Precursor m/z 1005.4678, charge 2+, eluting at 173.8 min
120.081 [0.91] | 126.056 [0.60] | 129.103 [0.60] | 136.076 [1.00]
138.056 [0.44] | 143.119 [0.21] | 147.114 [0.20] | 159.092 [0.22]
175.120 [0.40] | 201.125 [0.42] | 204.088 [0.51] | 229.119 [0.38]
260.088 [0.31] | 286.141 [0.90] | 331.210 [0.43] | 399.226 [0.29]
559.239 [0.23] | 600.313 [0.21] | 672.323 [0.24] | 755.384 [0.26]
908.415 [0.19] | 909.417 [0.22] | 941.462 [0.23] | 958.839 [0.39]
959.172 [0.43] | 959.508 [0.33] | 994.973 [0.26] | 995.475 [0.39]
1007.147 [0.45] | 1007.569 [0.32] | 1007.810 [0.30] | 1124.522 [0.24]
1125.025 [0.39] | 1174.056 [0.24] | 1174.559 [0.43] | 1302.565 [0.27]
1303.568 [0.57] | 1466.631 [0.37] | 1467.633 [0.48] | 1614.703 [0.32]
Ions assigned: 175.12 (y1 +R), 331.21 (y3 +GV), 600.31 (y6 +GPD), 229.12 (b2 +DL), 286.14 (b3 +G), 399.23 (b4 +L), 1467.63 (b13), 201.13 (a2), 120.08 (immonium F), 136.08 (immonium Y)
Putative IDs:
* DLGLFYGSSYFC(+57.02)GPDGVR	90%
Theoretical neutral mass: 2008.8989 Da; Backbone bonds with an ion: 7 of 17; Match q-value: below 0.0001; Source protein: Beta-ureidopropionase (100329149, D2Y5R5); Protein positions: 311-328; Measured neutral mass: 2008.921 Da; Order taken from the database: D1-L2, F5-C12, P14-D15, G16-V17

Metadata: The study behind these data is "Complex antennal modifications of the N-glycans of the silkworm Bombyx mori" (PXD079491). Derived from Bombyx mori. Conditions of this sample: extract: HILIC glycopeptide enrichment, trypsin in-solution digest. Digestion enzyme: trypsin. Fragmentation was carried out by HCD, with Q Exactive HF as the instrument.